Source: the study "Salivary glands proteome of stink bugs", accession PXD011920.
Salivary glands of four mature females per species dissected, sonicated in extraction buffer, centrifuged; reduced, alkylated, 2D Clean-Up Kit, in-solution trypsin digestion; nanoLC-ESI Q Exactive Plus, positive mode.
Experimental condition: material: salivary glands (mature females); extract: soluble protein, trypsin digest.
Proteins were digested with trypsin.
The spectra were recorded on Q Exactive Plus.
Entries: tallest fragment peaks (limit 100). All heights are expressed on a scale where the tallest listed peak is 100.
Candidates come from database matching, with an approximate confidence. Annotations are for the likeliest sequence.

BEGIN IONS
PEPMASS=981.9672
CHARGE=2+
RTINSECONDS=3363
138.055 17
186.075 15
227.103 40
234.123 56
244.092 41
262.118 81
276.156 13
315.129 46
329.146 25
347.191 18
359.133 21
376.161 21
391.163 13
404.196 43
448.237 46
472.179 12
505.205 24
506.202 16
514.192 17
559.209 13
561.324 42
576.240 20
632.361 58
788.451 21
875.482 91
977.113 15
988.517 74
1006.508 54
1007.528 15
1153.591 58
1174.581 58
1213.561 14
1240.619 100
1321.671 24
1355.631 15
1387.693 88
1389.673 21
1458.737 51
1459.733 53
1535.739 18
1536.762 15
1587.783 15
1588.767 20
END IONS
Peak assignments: a_2+ = 234.123, internal-NE = 244.092, b_2+ = 262.118, y_2+ = 276.156, internal-NEA = 315.129, y_3+ = 347.191, b_3-NH3+ = 359.133, b_3+ = 376.161, internal-FNE = 391.163, y_4+ = 448.237, b_4+ = 505.205, b_5-NH3+ = 559.209, y_5+ = 561.324, b_5+ = 576.240, y_6+ = 632.361, y_8+ = 788.451, y_9+ = 875.482, y_10-H2O+ = 988.517, y_11+ = 1153.591, y_12+ = 1240.619, y_13+ = 1387.693, y_14+ = 1458.737, y_14+ isotope = 1459.733, y_15+ = 1587.783
Peptide: NFNEAFSFMSGVALTAEK (confidence 99%)
PTMs: none
Molecular formula: C88H131N21O28S
Error: +0.3 ppm
Explained intensity: 70%
Cleavages seen: 13 of 17
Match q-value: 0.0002
Measured neutral mass: 1961.920 Da
Order not shown by the fragments: N1-F2, F8-M9, G11-V12, E17-K18